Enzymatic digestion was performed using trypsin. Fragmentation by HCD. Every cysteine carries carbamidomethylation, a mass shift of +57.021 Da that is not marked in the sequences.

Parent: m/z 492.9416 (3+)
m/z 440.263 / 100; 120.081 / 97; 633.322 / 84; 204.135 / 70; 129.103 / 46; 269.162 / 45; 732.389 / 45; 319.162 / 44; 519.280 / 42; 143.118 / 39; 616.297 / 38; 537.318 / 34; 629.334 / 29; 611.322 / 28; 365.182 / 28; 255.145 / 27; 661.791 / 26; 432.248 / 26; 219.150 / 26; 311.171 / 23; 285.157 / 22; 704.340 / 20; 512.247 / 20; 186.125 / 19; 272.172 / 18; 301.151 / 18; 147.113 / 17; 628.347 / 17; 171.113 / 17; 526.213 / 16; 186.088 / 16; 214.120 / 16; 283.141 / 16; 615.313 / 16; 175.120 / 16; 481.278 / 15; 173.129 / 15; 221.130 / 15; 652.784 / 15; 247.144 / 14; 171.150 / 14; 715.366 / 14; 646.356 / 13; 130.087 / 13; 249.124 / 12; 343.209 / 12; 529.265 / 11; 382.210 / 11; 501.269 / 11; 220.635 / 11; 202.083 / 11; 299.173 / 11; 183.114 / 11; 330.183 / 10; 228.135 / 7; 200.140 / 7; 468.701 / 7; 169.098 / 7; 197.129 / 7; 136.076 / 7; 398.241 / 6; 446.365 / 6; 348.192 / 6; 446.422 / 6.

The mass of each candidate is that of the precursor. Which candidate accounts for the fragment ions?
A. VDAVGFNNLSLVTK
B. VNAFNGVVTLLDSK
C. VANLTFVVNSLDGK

Answer: C
Matching b and y ions: 1 for A, 3 for B and 11 for C.

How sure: firm
Ion assignments: 120.081 immonium F; 633.322 y(6)+; 204.135 y(2)+; 129.103 y(1)-H2O+; 732.389 y(7)+; 319.162 y(3)+; 519.280 y(5)+; 143.118 a(2)+; 616.297 y(6)-NH3+; 629.334 b(6)-NH3+; 432.248 y(4)+; 219.150 int(FV-CO); 285.157 b(3)+; 186.125 y(2)-H2O+; 301.151 y(3)-H2O+; 147.113 y(1)+; 628.347 b(6)-H2O+; 171.113 b(2)+; 186.088 int(AN); 214.120 int(VN); 615.313 y(6)-H2O+; 481.278 b(5)-H2O+; 221.130 int(TF-CO); 247.144 int(FV); 715.366 y(7)-NH3+; 646.356 b(6)+; 130.087 y(1)-NH3+; 249.124 int(TF); 501.269 y(5)-H2O+; 202.083 int(NS); 299.173 int(ANL); 330.183 int(TFV-H2O); 228.135 int(NL); 200.140 int(NL-CO); 398.241 b(4)+; 348.192 int(TFV)